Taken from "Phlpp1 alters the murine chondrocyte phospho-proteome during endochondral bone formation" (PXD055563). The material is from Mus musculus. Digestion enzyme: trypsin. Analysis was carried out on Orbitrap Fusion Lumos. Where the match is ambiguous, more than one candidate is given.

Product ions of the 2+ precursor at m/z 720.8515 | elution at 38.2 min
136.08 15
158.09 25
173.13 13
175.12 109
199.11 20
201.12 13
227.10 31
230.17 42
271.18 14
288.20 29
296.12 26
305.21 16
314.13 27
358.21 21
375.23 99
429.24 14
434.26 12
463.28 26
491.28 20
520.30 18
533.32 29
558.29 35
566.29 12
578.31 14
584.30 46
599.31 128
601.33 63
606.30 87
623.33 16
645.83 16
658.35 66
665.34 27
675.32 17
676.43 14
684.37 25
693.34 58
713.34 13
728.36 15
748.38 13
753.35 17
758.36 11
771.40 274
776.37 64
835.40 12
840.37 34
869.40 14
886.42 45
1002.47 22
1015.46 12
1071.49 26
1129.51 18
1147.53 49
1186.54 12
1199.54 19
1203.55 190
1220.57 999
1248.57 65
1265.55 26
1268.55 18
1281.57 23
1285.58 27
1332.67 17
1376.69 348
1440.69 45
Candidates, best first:
1. (+304.21)-GEDSM(+15.99)PESLR (prob. 99%)
Molecular formula: C52[13C]7H98N14[15N]2O23S; Monoisotopic mass: 1439.6887 Da; Error: -0.2 ppm; Intensity explained: 36%; Protein: UDP-glucose 4-epimerase (Gale, Q8R059); Residues: 40-49; Species: Mus musculus; Observed mass: 1439.688 Da
Fragment ions: 771.40 = y7-CH4SO+, 175.12 = y1+, 375.23 = y3+, 606.30 = b3+, 1248.57 = b9-H2O+, 776.37 = b5-CH4SO+, 601.33 = y5+, 693.34 = b4+, 584.30 = y5-NH3+, 1440.69 = precursor+, 886.42 = y8-CH4SO+, 840.37 = b5+, 288.20 = y2+, 665.34 = a4+, 314.13 = internal PES, 463.28 = a2+, 296.12 = internal PES-H2O, 684.37 = y6-CH4SO+, 158.09 = y1-NH3+, 1002.47 = b7-CH4SO+, 358.21 = y3-NH3+, 491.28 = b2+, 675.32 = b4-H2O+, 305.21 = intact tag, 271.18 = y2-NH3+, 578.31 = a3+, 835.40 = y7+, 1015.46 = y9-CH4SO+